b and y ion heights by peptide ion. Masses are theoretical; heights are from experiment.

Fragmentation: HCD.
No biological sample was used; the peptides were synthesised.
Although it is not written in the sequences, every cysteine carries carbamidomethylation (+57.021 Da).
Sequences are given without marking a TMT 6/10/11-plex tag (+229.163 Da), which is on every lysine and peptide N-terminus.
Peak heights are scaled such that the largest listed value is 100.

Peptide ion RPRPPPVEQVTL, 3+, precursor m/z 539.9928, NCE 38
[743.938,4] b11(2+)
[693.414,18] b10(2+)
[643.880,100] b9(2+)
[639.425,3] b3
[579.851,69] b8(2+)
[515.330,7] b7(2+)
[465.795,1] b6(2+)
[386.271,5] b1
[320.216,1] b3(2+)
[233.150,28] y2
[132.102,12] y1

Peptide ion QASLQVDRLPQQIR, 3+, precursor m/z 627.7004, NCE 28
[971.536,24] b7
[853.991,22] b13(2+)
[797.449,29] b12(2+)
[762.436,14] y13(2+)
[757.441,17] b5
[754.457,20] y6
[733.420,16] b11(2+)
[641.373,49] y5
[629.382,31] b4
[620.864,31] b9(2+)
[564.322,38] b8(2+)
[544.320,5] y4
[516.298,22] b3
[455.783,100] y7(2+)
[429.266,13] b2
[416.262,3] y3
[358.229,19] b1
[321.190,6] y5(2+)
[288.203,4] y2
[175.119,61] y1

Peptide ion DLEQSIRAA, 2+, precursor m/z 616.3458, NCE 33
[915.498,12] b6
[887.495,63] y8
[802.414,52] b5
[774.410,22] y7
[715.382,35] b4
[645.368,40] y6
[587.324,66] b3
[571.822,17] b8(2+)
[536.303,100] b7(2+)
[517.309,10] y5
[458.281,21] b2
[430.277,18] y4
[345.197,62] b1
[317.193,12] y3
[161.092,14] y2

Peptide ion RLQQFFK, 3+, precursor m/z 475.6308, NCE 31
[1049.609,5] b6
[1039.614,4] y6
[926.530,4] y5
[902.541,4] b5
[798.471,12] y4
[755.473,5] b4
[670.413,47] y3
[525.308,10] b6(2+)
[523.344,100] y2
[499.355,11] b2
[451.774,17] b5(2+)
[399.739,2] y4(2+)
[386.271,4] b1
[378.240,19] b4(2+)
[376.276,60] y1
[335.710,3] y3(2+)
[314.211,19] b3(2+)
[262.176,10] y2(2+)
[250.181,4] b2(2+)
[193.639,10] b1(2+)

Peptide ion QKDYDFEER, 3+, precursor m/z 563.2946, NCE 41
[1330.648,1] y8
[1108.604,2] b5
[973.390,7] y7
[858.363,28] y6
[830.514,1] b3
[695.299,6] y5
[692.861,16] b7(2+)
[665.827,5] y8(2+)
[628.340,15] b6(2+)
[580.273,56] y4
[554.806,100] b5(2+)
[497.292,6] b4(2+)
[433.204,4] y3
[415.760,53] b3(2+)
[358.229,13] b1
[304.162,61] y2
[175.119,61] y1
[120.081,14] imm F

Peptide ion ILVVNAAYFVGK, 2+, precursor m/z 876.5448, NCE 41
[1409.835,2] y11
[1319.792,1] b10
[1296.751,3] y10
[1220.724,3] b9
[1197.683,6] y9
[1098.615,9] y8
[1073.656,8] b8
[984.572,7] y7
[913.534,11] y6
[910.592,19] b7
[842.497,16] y5
[839.555,20] b6
[768.518,26] b5
[679.434,24] y4
[654.475,26] b4
[555.407,70] b3
[532.366,26] y3
[456.338,100] b2
[433.297,52] y2
[376.276,19] y1
[343.254,83] b1

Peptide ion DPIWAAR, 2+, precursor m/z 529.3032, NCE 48
[812.450,3] b5
[741.413,7] b4
[713.409,63] y6
[616.357,4] y5
[555.334,46] b3
[503.272,12] y4
[442.250,43] b2
[345.197,100] b1
[317.193,9] y3
[246.156,11] y2
[175.119,86] y1

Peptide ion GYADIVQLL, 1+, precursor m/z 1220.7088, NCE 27
[1089.614,92] b8
[976.530,100] b7
[848.472,100] b6
[749.403,71] b5
[636.319,84] b4
[521.292,17] b3
[450.255,10] b2
[287.192,3] b1

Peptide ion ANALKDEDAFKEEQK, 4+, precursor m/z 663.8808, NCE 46
[1696.879,2] y10
[1533.831,2] b10
[1337.783,3] y7
[1315.726,10] b8
[1266.746,3] y6
[1200.699,3] b7
[1119.677,4] y5
[1071.656,7] b6
[956.629,3] b5
[848.943,4] y10(2+)
[791.430,6] y9(2+)
[767.419,8] b10(2+)
[762.419,38] y4
[726.909,2] y8(2+)
[723.079,2] y12(3+)
[717.063,1] b13(3+)
[693.885,11] b9(2+)
[685.384,2] y11(3+)
[669.395,23] y7(2+)
[658.367,73] b8(2+)
[633.877,5] y6(2+)
[633.377,44] y3
[600.853,8] b7(2+)
[599.371,54] b4
[560.342,6] y5(2+)
[536.332,42] b6(2+)
[504.334,55] y2
[486.287,100] b3
[478.818,11] b5(2+)
[415.250,99] b2
[376.276,73] y1
[301.207,71] b1

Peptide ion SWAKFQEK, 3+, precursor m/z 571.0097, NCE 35
[780.445,100] y4
[697.913,39] y7(2+)
[668.377,41] b7(2+)
[633.377,49] y3
[604.874,58] y6(2+)
[603.855,25] b6(2+)
[574.319,42] b3
[569.355,27] y5(2+)
[539.826,28] b5(2+)
[505.318,55] y2
[503.282,38] b2
[466.292,50] b4(2+)
[376.276,98] y1
[317.202,76] b1

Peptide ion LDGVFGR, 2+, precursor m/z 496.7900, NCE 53
[650.326,4] y6
[614.371,11] b4
[535.299,59] y5
[515.303,100] b3
[478.277,4] y4
[458.281,99] b2
[379.209,11] y3
[343.254,26] b1
[232.140,18] y2
[175.119,76] y1